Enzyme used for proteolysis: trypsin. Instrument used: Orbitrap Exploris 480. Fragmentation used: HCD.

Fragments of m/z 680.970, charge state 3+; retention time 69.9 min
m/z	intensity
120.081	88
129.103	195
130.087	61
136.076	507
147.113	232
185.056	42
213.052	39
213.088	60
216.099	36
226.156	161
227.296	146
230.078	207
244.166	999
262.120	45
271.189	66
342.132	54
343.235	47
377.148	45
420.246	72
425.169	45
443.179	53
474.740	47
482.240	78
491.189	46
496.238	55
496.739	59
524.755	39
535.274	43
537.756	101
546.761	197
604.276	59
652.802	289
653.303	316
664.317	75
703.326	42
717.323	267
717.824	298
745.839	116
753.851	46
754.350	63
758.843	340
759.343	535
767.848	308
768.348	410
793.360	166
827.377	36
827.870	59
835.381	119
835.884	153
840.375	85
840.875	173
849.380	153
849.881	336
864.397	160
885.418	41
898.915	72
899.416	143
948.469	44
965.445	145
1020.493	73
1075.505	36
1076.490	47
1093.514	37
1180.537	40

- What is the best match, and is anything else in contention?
  DNFNLGAESQTAEEDSSVK - very high, 99%

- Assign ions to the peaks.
  147.113 -> y1, 420.246 -> y4, 535.274 -> y5, 664.317 -> y6, 793.360 -> y7, 864.397 -> y8, 965.445 -> y9, 1093.514 -> y10, 1180.537 -> y11, 230.078 -> b2, 377.148 -> b3, 491.189 -> b4, 604.276 -> b5, 129.103 -> y1-H2O, 130.087 -> y1-NH3, 213.052 -> b2-NH3, 120.081 -> immonium F